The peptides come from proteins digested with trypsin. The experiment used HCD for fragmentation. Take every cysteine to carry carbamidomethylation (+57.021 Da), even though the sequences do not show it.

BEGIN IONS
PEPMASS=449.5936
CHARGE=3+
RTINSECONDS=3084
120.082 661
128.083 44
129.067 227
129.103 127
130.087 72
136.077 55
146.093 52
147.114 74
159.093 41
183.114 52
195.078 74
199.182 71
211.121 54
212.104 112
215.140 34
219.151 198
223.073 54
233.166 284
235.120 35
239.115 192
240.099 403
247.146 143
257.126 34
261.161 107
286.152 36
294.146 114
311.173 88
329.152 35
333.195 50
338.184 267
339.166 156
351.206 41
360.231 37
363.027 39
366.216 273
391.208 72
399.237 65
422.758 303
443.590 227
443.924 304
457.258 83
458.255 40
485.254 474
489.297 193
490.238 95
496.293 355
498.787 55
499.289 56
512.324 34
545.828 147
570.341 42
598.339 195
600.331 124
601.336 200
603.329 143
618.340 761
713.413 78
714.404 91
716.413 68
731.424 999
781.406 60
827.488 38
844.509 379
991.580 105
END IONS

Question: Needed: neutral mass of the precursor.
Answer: With 1.00728 as the proton mass, (m/z − 1.00728) × 3 = 1345.759 Da.

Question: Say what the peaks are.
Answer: y1 147.114, y2 333.195, y3 489.297, y4 618.340, y5 731.424, y5^2 366.216, y6 844.509, y6^2 422.758, y7 991.580, y7^2 496.293, y8^2 545.828, b2 257.126, y1-H2O 129.103, y1-NH3 130.087, y4-H2O 600.331, y5-H2O 713.413, y5-NH3 714.404, y6-NH3 827.488, b2-H2O 239.115, b2-NH3 240.099, b3-H2O 338.184, b3-NH3 339.166, b4-H2O 485.254, b5-H2O 598.339, b8-H2O^2 498.787, precursor-H2O^3 443.590, int(VF-CO) 219.151, int(FL-CO) 233.166, int(VF) 247.146, int(FL) 261.161, int(ER) 286.152, int(VFL) 360.231, int(LER) 399.237, int(LLER) 512.324, Imm-F 120.082, Imm-W 159.093, precursor-H2O^3 M+1 443.924, b8-H2O^2 M+1 499.289

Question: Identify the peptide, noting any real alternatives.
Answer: QQVFLLERWK - 0.99

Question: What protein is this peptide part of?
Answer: Mitochondrial genome maintenance exonuclease 1 (MGME1, Q9BQP7), residues 144 to 153.

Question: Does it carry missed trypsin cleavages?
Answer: The sequence shows 1: after R8.

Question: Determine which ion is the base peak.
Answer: m/z 731.424, ion y5, the last 5 residues (LERWK), charge 1+.